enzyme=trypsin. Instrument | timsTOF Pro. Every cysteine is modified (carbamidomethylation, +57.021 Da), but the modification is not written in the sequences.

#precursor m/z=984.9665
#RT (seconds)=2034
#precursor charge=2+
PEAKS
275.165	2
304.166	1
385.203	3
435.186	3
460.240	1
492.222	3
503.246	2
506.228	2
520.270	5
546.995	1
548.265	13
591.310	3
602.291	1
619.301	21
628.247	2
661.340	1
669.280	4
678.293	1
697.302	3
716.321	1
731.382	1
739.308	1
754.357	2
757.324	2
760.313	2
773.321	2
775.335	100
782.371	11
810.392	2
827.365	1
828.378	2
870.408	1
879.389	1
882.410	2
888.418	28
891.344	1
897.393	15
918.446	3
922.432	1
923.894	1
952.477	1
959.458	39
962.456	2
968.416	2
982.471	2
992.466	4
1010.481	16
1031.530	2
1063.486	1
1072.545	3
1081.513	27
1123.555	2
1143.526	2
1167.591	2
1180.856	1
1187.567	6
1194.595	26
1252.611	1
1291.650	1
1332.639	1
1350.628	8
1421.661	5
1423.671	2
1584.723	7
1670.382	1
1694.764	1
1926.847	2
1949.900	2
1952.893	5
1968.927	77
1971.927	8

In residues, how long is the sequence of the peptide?
The peptide is 19 residues long.

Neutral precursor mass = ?
From (m/z − 1.00728) × 2 we get 1967.918 Da.

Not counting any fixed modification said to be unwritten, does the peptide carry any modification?
Negative.

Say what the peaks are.
y3 at 275.165, b4 at 385.203, internal-EAYA at 435.186, y5 at 492.222, a5 at 520.270, b5 at 548.265, a6 at 591.310, b6 at 619.301, y8-18 at 757.324, y8 at 775.335, b7 at 782.371, y16^2 at 828.378, y9-18 at 870.408, b8-18 at 879.389, y9 at 888.418, b8 at 897.393, y10 at 959.458, b9-18 at 992.466, b9 at 1010.481, y11 at 1072.545, b10 at 1081.513, y12 at 1187.567, b11 at 1194.595, b12 at 1291.650, y13 at 1350.628, y14 at 1421.661, y15 at 1584.723, b16 at 1694.764, precursor at 1968.927

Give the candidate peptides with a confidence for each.
ALEAYAYDIALPGEGCAGK
Reliability: confident

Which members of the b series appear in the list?
b4, b5, b6, b7, b8, b9, b10, b11, b12 and b16.

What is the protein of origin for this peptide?
Putative peptidase domain-containing protein (PDIGIT_LOCUS2863, A0A9W4U5V0), residues 234 to 252.

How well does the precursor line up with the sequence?
The computed m/z is 984.9722; the error is therefore -5.8 ppm.